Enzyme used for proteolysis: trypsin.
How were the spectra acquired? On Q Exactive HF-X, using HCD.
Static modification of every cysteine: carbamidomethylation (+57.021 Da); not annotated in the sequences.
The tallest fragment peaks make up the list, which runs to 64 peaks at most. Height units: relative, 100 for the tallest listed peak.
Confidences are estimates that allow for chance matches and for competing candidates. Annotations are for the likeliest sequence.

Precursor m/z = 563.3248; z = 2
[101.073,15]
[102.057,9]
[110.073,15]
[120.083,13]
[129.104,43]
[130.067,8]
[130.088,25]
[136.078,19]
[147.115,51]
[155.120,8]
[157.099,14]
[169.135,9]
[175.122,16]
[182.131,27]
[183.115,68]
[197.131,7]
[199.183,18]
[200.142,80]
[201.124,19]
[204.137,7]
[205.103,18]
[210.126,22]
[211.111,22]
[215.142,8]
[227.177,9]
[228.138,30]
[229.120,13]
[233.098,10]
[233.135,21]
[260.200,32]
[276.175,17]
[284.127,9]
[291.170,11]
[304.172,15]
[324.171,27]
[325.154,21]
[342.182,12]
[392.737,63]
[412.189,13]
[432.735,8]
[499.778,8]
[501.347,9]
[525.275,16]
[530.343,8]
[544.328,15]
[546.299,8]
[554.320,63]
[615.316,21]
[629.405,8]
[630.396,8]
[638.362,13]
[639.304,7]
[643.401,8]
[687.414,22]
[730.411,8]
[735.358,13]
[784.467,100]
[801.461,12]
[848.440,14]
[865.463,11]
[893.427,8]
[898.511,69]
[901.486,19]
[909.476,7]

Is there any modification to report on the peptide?
No, there is none to report.

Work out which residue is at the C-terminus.
K, lysine.

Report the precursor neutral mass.
1124.635 Da, calculated as (m/z − 1.00728) × 2.

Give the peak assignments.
{"147.115": "y(1)", "260.200": "y(2)", "501.347": "y(4)", "630.396": "y(5)", "687.414": "y(6)", "784.467": "y(7)", "392.737": "y(7)++", "898.511": "y(8)", "228.138": "b(2)", "342.182": "b(3)", "129.104": "y(1)-H2O", "130.088": "y(1)-NH3", "210.126": "b(2)-H2O", "211.111": "b(2)-NH3", "324.171": "b(3)-H2O", "325.154": "b(3)-NH3", "735.358": "b(7)-H2O", "848.440": "b(8)-H2O", "101.073": "a(1)", "200.142": "a(2)", "554.320": "precursor-H2O++", "199.183": "internal LI-CO", "227.177": "internal LI", "284.127": "internal PGE", "412.189": "internal PGEQ", "525.275": "internal PGEQL", "638.362": "internal PGEQLI", "102.057": "immonium E"}

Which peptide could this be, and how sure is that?
QVNPGEQLIK
Conf.: 99%

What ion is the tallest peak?
At m/z 784.467: y(7), corresponding to the last 7 residues (PGEQLIK), charge 1+.

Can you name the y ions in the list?
y1, y2, y4, y5, y6, y7 and y8.

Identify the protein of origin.
Diadenylate cyclase (cdaA, A0AAW8R936, Carnobacterium divergens), residues 106 to 115; the same sequence is also encoded elsewhere (other genes: 1).

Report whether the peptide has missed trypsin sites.
It has none.